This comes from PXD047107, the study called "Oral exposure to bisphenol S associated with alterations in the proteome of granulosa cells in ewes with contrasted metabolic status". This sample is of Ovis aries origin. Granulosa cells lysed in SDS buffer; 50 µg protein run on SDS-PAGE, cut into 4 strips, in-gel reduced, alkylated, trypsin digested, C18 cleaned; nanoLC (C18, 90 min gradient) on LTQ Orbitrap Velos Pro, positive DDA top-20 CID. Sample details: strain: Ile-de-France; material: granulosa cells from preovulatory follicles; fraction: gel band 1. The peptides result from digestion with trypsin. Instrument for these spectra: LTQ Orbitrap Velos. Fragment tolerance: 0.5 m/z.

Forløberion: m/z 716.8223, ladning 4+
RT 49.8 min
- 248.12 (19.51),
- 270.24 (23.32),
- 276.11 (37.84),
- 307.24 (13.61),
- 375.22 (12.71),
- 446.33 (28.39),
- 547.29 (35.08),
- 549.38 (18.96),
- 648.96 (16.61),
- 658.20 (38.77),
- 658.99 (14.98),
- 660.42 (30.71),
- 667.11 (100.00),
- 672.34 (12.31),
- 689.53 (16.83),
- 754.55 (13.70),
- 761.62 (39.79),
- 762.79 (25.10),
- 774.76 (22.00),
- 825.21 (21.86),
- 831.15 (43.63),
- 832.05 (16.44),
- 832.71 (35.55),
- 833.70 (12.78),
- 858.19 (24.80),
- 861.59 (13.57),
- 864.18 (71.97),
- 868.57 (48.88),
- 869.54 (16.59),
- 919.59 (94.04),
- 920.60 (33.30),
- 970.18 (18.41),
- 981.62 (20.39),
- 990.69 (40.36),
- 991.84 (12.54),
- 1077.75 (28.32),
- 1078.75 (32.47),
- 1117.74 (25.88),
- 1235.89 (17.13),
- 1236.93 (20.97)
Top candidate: TC(pam)VADESHAGC(cam)DKSLHTLFGDELC(cam)K (prob. 0.25); else TC(cam)VADESHAGC(cam)EKSLHTLFGDELC(cam)K (prob. 0.15)
Different peptides fit this precursor.
Observed mass: 2863.260 Da
Peak assignments for the leading candidate:
- 248.12 (19.51) = a2,
- 270.24 (23.32) = unknown,
- 276.11 (37.84) = b2,
- 307.24 (13.61) = y2,
- 375.22 (12.71) = b3,
- 446.33 (28.39) = b4,
- 547.29 (35.08) = unknown,
- 549.38 (18.96) = y4,
- 648.96 (16.61) = unknown,
- 658.20 (38.77) = unknown,
- 658.99 (14.98) = unknown,
- 660.42 (30.71) = unknown,
- 667.11 (100.00) = y11++,
- 672.34 (12.31) = b6-H2O,
- 689.53 (16.83) = unknown,
- 754.55 (13.70) = unknown,
- 761.62 (39.79) = unknown,
- 762.79 (25.10) = unknown,
- 774.76 (22.00) = y13++,
- 825.21 (21.86) = unknown,
- 831.15 (43.63) = y22+++,
- 832.05 (16.44) = unknown,
- 832.71 (35.55) = unknown,
- 833.70 (12.78) = unknown,
- 858.19 (24.80) = unknown,
- 861.59 (13.57) = unknown,
- 864.18 (71.97) = y23+++,
- 868.57 (48.88) = y7,
- 869.54 (16.59) = y7 13C,
- 919.59 (94.04) = unknown,
- 920.60 (33.30) = unknown,
- 970.18 (18.41) = unknown,
- 981.62 (20.39) = y8,
- 990.69 (40.36) = unknown,
- 991.84 (12.54) = unknown,
- 1077.75 (28.32) = unknown,
- 1078.75 (32.47) = unknown,
- 1117.74 (25.88) = unknown,
- 1235.89 (17.13) = unknown,
- 1236.93 (20.97) = unknown